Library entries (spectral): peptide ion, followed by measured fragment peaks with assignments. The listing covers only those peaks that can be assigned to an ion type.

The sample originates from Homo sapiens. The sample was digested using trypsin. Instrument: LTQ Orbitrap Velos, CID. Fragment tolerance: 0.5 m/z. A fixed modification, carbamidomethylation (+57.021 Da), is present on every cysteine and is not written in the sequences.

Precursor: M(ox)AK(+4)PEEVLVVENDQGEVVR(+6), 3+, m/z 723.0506
379.30 27 y3
508.23 21 y4
509.17 41 b9^2
565.25 66 y5
625.43 21 y11^2
688.20 89 b6-18
801.99 25 b14^2
805.41 49 b7
806.57 29 b7 iso1
808.23 45 y7
830.59 21 b15^2
894.85 36 b16^2
918.51 34 b8
919.52 24 b8 iso1
922.46 36 y8
923.52 26 y8 iso1
944.56 51 b17^2
994.11 100 b18^2
1017.61 22 b9
1051.42 24 y9
Assignment confidence: secure, 99%

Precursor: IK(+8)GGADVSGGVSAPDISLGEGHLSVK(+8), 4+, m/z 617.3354
454.20 17 y4
550.29 6 b6
554.18 13 b13^2
680.59 72 y13^2
716.06 25 y14^2
736.28 10 b8
737.35 5 b8 iso1
759.60 100 y15^2
834.47 7 y8
837.51 9 y17^2
850.49 8 b10
Assignment confidence: secure, 99%

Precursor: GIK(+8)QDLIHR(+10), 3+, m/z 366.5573
143.11 16 a2
185.11 14 y1
218.21 11 b4^2 or y3^2
267.09 36 b5-18^2 or b5-17^2
304.17 31 y2-18
307.26 7 b3
322.25 100 y2
332.38 20 y5^2 or b6^2
435.31 56 y3 or b4
464.16 61 y7^2
548.29 8 y4
550.24 25 b5
551.26 6 b5 iso1
663.36 30 y5 or b6
791.42 7 y6
Assignment confidence: secure, 99%